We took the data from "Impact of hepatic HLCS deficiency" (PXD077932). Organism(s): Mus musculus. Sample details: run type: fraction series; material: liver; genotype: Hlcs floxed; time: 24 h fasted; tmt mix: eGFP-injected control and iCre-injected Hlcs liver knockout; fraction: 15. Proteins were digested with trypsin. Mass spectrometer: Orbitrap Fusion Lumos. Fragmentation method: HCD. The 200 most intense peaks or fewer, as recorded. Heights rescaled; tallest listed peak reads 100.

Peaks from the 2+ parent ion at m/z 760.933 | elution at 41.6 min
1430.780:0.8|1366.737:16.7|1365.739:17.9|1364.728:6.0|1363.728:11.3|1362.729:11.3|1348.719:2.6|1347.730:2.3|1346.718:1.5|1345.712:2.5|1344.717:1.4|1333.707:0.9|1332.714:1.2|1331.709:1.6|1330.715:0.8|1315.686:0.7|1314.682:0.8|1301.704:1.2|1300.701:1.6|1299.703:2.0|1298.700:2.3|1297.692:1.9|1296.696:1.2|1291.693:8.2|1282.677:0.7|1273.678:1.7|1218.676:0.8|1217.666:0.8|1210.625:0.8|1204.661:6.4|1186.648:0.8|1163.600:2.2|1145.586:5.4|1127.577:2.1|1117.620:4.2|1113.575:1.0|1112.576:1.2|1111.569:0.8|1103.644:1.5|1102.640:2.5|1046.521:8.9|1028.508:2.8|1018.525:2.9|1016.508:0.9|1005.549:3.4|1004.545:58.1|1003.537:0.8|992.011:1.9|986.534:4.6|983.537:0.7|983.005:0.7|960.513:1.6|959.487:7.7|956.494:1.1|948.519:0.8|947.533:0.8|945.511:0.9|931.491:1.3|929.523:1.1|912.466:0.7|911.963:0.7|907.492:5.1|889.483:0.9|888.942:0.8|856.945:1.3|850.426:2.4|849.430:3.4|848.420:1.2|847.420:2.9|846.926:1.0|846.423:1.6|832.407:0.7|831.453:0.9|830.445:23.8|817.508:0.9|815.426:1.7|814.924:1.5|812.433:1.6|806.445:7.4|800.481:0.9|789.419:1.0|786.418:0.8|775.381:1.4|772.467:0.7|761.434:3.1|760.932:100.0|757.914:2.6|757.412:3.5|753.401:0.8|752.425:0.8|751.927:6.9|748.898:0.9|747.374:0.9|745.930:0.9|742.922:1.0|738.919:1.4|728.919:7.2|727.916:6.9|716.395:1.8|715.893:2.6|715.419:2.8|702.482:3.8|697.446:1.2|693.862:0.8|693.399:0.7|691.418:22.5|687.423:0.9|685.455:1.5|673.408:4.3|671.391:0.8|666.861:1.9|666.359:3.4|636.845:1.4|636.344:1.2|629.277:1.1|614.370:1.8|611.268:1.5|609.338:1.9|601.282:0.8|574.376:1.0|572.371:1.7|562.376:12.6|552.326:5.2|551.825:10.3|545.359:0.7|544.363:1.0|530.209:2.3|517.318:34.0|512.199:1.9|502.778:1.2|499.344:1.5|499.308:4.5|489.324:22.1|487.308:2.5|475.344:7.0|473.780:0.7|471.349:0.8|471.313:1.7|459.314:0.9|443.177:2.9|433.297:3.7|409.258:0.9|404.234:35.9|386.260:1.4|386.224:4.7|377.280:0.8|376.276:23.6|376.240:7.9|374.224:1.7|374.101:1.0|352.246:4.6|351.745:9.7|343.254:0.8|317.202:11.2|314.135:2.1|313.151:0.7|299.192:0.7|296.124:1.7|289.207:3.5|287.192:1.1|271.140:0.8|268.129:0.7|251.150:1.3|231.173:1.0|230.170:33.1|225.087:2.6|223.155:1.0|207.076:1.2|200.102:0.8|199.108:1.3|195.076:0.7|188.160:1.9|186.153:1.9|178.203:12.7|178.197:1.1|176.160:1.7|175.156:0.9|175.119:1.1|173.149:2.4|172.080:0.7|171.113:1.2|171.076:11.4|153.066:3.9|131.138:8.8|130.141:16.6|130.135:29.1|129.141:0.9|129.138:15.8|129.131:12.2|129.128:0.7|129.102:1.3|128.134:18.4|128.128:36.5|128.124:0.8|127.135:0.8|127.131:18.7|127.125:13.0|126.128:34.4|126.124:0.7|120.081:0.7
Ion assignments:
126.124 reporter ion
126.128 reporter ion
127.125 reporter ion
127.131 reporter ion
127.135 reporter ion
128.124 reporter ion
128.128 reporter ion
128.134 reporter ion
129.128 reporter ion
129.131 reporter ion
129.138 reporter ion
129.141 reporter ion
130.135 reporter ion
130.141 reporter ion
131.138 reporter ion
171.113 int. PT-CO
199.108 int. PT
230.170 intact tag
231.173 intact tag isotope
289.207 a1
296.124 int. PTD-H2O
314.135 int. PTD
317.202 b1
376.240 a2
376.276 y1
377.280 y1 isotope
386.224 b2-H2O
404.234 b2
443.177 int. PTDE
475.344 y2
489.324 a3
499.308 b3-H2O
502.778 y7 2+
517.318 b3
530.209 int. PTDES
544.363 y3-H2O
562.376 y3
614.370 b4
629.277 int. PTDESV
673.408 y4-H2O
687.423 a5
691.418 y4
715.419 b5
751.927 parent-H2O 2+
752.425 parent-H2O 2+ isotope
760.932 parent 2+
761.434 parent 2+ isotope
789.419 y5-NH3
806.445 y5
812.433 b6-H2O
830.445 b6
831.453 b6 isotope
889.483 y6-H2O
907.492 y6
931.491 a7
959.487 b7
986.534 y7-H2O
1004.545 y7
1005.549 y7 isotope
1018.525 a8
1028.508 b8-H2O
1046.521 b8
1117.620 y8
1127.577 b9-H2O
1145.586 b9
1186.648 y9-H2O
1204.661 y9
Candidates:
- [TMT6plex]-SSLPTDESVK[TMT6plex]	very strong, 99%
Modified residues: a TMT 6/10/11-plex tag on the N-terminus and a TMT 6/10/11-plex tag on K10; Molecular formula: C60[13C]8H115N13[15N]2O23; Monoisotopic mass: 1519.8499 Da; Backbone bonds with an ion: 9 of 9; Organism: Mus musculus; Stretches of unproven order: none